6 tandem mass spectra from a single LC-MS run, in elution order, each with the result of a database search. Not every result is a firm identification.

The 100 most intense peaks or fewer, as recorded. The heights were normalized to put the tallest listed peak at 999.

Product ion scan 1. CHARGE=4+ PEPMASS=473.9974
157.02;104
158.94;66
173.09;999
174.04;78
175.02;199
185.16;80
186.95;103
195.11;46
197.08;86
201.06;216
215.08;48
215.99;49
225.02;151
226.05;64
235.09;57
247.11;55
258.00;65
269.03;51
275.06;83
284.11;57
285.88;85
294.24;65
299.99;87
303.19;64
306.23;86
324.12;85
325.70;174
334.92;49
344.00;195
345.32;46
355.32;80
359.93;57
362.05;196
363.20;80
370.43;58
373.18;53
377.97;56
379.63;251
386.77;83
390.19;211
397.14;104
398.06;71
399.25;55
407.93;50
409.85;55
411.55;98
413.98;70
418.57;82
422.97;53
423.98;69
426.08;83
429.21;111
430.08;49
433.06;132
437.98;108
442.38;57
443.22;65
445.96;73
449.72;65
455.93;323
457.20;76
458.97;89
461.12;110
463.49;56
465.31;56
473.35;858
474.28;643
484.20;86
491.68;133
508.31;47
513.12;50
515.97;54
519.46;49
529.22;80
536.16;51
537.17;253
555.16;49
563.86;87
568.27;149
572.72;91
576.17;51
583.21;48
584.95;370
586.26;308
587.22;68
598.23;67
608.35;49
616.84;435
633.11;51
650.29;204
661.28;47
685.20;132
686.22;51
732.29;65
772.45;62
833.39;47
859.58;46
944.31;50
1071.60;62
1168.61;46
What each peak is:
175.02: y1
303.19: y2
390.19: y3
537.17: y4
650.29: y5
325.70: y5++
568.27: y10++
616.84: y11++
411.55: y11+++
685.20: y12++
201.06: b2
299.99: b3
661.28: b6
379.63: b7++
285.88: b8+++
529.22: b10++
572.72: b11++
157.02: y1-H2O
732.29: y6-NH3
563.86: b11-H2O++
173.09: a2
Candidate: SLVSHHPPSDSVLM[Oxidation]SKR - secure, 99%
Molecular formula: C80H133N25O26S
Backbone bonds with an ion: 13 of 16
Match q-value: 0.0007

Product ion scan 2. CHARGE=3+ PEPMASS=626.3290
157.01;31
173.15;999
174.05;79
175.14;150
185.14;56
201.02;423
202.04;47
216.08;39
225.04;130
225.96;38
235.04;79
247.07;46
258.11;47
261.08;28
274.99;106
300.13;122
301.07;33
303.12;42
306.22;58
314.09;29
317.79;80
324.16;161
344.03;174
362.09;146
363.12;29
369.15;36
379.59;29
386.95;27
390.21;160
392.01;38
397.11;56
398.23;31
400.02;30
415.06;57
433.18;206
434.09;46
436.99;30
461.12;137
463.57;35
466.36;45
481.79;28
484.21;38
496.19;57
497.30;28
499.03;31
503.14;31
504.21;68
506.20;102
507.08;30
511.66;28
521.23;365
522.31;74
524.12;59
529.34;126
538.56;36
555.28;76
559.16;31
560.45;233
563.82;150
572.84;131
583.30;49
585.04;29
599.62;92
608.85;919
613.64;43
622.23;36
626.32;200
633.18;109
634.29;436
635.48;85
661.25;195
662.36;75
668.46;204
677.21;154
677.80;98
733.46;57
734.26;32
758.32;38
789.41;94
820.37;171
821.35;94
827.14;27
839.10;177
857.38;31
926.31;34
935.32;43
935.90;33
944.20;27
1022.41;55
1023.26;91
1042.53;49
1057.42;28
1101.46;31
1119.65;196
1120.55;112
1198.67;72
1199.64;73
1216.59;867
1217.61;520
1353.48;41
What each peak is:
175.14: y1
303.12: y2
390.21: y3
521.23: y4
261.08: y4++
634.29: y5
317.79: y5++
733.46: y6
820.37: y7
1022.41: y9
511.66: y9++
1119.65: y10
560.45: y10++
1216.59: y11
608.85: y11++
677.21: y12++
789.41: y14++
839.10: y15++
201.02: b2
300.13: b3
661.25: b6
758.32: b7
1057.42: b10
529.34: b10++
572.84: b11++
622.23: b12++
157.01: y1-H2O
504.21: y4-NH3
668.46: y12-H2O++
369.15: b4-H2O
506.20: b5-H2O
563.82: b11-H2O++
173.15: a2
507.08: b5-H2O 13C
522.31: y4 13C
635.48: y5 13C
662.36: b6 13C
734.26: y6 13C
821.35: y7 13C
1120.55: y10 13C
1217.61: y11 13C
Candidate: SLVSHHPPSDSVLMSKR - secure, 99%
Molecular formula: C80H133N25O25S
Backbone bonds with an ion: 13 of 16
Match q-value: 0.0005

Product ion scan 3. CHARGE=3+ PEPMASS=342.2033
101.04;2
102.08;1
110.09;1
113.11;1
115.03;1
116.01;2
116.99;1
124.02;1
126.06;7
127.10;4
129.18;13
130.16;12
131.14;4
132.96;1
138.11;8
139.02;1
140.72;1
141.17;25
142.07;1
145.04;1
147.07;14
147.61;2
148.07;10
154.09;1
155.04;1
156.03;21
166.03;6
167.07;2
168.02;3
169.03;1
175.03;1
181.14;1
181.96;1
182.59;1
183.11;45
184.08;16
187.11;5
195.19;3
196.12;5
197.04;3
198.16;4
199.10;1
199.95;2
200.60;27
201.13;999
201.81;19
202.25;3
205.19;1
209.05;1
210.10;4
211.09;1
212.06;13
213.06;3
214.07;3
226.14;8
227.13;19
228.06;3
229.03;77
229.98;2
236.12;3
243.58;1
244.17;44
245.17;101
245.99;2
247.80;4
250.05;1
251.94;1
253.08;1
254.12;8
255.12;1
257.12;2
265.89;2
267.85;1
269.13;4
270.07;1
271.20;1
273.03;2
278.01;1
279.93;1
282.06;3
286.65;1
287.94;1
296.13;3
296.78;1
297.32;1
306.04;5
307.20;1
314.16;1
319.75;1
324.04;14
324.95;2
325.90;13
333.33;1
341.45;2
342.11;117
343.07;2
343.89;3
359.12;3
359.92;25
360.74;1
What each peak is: none
Candidate: no reliable match

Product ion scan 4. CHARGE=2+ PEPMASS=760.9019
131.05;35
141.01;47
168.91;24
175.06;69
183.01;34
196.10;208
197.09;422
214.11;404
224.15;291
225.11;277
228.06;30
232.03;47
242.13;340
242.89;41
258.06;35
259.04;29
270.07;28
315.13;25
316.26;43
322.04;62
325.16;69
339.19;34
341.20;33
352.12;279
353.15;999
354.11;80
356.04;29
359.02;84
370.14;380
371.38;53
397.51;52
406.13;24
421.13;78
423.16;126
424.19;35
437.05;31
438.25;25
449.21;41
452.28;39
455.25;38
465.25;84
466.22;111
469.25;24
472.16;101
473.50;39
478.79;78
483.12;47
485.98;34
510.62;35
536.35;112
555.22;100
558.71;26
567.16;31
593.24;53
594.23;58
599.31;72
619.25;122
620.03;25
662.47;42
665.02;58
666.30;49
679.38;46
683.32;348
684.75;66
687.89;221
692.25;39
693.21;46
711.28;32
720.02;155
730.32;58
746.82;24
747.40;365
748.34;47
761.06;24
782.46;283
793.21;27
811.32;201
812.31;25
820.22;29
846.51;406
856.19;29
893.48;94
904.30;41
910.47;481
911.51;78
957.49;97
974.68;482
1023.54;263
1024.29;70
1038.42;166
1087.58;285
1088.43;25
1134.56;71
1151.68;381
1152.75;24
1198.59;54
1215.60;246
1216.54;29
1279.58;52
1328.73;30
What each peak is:
175.06: y1
322.04: y2
423.16: y3
536.35: y4
683.32: y5
811.32: y6
910.47: y7
1038.42: y8
1151.68: y9
1279.58: y10
242.13: b2
370.14: b3
666.30: y5-NH3
893.48: y7-NH3
1134.56: y9-NH3
687.89: y11-H2O++
224.15: b2-H2O
352.12: b3-H2O
353.15: b3-NH3
465.25: b4-H2O
466.22: b4-NH3
593.24: b5-H2O
594.23: b5-NH3
1328.73: b11-H2O
214.11: a2
455.25: a4
957.49: a8
354.11: b3-NH3 13C
424.19: y3 13C
812.31: y6 13C
911.51: y7 13C
1152.75: y9 13C
Candidate: QLQLQVQM[Oxidation]LTM[Oxidation]R - secure, 99%
Molecular formula: C63H113N19O20S2
Backbone bonds with an ion: 10 of 11
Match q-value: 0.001

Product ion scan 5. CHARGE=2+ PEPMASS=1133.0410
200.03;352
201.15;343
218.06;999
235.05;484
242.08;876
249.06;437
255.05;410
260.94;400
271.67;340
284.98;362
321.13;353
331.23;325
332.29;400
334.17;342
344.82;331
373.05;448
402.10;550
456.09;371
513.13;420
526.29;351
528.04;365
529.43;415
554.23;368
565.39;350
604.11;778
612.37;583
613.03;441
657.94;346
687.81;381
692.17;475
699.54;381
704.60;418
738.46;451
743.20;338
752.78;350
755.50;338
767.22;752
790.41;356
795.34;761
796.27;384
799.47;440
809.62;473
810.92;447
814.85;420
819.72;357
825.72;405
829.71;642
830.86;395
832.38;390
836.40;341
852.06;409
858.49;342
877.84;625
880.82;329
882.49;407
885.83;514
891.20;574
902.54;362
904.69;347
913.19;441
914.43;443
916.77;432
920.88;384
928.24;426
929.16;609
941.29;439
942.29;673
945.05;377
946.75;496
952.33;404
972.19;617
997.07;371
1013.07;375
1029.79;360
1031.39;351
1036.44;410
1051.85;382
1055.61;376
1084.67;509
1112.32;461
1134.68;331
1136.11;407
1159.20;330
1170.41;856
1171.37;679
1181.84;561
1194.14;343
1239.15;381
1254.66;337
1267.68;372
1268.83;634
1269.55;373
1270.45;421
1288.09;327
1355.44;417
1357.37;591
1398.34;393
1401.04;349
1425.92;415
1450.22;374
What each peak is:
218.06: y2
331.23: y3
402.10: y4
604.11: y6
242.08: b2
795.34: b7
942.29: b8
1170.41: b10
1269.55: b11
200.03: y2-H2O
796.27: b7 13C
1171.37: b10 13C
Candidate: IQSEAEHFLDVSAM[Oxidation]SSDAIAK - secure, 99%
Molecular formula: C96H153N25O36S
Backbone bonds with an ion: 9 of 20
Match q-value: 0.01

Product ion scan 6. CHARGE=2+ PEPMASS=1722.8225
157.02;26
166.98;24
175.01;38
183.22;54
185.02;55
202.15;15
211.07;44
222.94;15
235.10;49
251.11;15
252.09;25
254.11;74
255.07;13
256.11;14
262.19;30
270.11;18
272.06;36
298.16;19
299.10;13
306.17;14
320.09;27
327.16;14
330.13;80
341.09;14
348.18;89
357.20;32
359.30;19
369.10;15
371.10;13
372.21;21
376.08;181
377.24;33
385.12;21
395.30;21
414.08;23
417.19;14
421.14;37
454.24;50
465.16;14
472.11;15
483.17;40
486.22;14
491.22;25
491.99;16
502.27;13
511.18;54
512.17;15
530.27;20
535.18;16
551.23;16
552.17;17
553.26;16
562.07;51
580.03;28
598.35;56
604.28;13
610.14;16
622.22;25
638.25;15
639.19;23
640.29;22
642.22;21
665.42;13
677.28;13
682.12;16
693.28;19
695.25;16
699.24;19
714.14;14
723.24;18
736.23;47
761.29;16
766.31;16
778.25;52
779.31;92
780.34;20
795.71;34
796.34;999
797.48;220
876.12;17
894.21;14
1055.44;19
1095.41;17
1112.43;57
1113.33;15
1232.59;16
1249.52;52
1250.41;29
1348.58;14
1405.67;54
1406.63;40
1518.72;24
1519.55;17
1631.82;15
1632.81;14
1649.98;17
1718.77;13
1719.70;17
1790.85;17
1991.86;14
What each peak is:
262.19: y2
376.08: y3
491.22: y4
562.07: y5
796.34: y7
1055.44: y10
1112.43: y11
1249.52: y12
1348.58: y13
1405.67: y14
1518.72: y15
272.06: b3
385.12: b4
778.25: y7-H2O
779.31: y7-NH3
254.11: b3-H2O
357.20: a4
454.24: a5
377.24: y3 13C
780.34: y7-NH3 13C
797.48: y7 13C
1113.33: y11 13C
1250.41: y12 13C
1406.63: y14 13C
1519.55: y15 13C
Candidate: SSPLPSYYSPATTTTTASLIGVHGSGDPHADNSR - secure, 98%
Molecular formula: C147H226N42O54
Backbone bonds with an ion: 13 of 33
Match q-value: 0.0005

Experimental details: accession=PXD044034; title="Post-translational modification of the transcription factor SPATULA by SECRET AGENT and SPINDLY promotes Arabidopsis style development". Derived from Arabidopsis thaliana. Conditions of this sample: material: inflorescence. Proteins were subjected to digestion with trypsin. For these measurements the instrument was Orbitrap Fusion and fragmentation was done by HCD. Fragments were measured at unit resolution, so match them within 0.5 m/z.